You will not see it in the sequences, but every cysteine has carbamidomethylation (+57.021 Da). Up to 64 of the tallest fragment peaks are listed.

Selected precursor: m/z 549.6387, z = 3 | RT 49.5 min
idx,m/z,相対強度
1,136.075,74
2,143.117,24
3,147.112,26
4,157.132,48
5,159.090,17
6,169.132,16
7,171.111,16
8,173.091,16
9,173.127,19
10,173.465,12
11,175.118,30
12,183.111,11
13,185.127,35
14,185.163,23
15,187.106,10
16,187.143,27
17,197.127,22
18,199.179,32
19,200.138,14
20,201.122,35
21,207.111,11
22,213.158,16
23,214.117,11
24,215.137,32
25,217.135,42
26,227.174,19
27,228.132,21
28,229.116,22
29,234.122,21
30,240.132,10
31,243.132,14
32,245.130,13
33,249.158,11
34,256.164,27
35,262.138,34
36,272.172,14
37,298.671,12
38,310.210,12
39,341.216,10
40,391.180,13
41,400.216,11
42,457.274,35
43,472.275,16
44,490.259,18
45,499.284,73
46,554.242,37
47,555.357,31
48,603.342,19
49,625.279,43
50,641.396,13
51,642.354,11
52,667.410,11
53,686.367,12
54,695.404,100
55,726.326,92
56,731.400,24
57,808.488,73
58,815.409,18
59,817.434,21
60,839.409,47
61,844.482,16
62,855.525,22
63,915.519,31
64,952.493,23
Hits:
#1 KGDVVPVIITAYEDK | 99%
PTMs: none
Calculated mass: 1645.8927 Da
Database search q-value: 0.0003
Neutral mass: 1645.894 Da
Residues whose order the peaks leave open: K1-V4
Assigned peaks: Y immonium at 136.075 | y1 at 147.112 | internal VP-CO at 169.132 | internal TA at 173.091 | internal VI-CO at 185.163 | internal IT-CO at 187.143 | internal VP at 197.127 | internal II-CO at 199.179 | internal VI at 213.158 | internal IT at 215.137 | internal II at 227.174 | y2 at 262.138 | b6^2+ at 298.671 | internal PVI at 310.210 | y3 at 391.180 | b4 at 400.216 | b5 at 499.284 | y4 at 554.242 | y5 at 625.279 | a7 at 667.410 | b7 at 695.404 | y6 at 726.326 | b8 at 808.488 | y7 at 839.409 | y8 at 952.493

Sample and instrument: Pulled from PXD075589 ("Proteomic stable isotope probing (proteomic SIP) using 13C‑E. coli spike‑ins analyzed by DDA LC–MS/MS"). Experimental condition: organism: mouse gut microbiome with Escherichia coli spike-in; material: feces peptides spiked with E. coli peptides; treatment: 13C-labeled E. coli peptide spike-in; dose: 50 atom% 13C. The enzyme used for digestion was trypsin. Peptides were fragmented with HCD and the spectra were recorded on Orbitrap Fusion.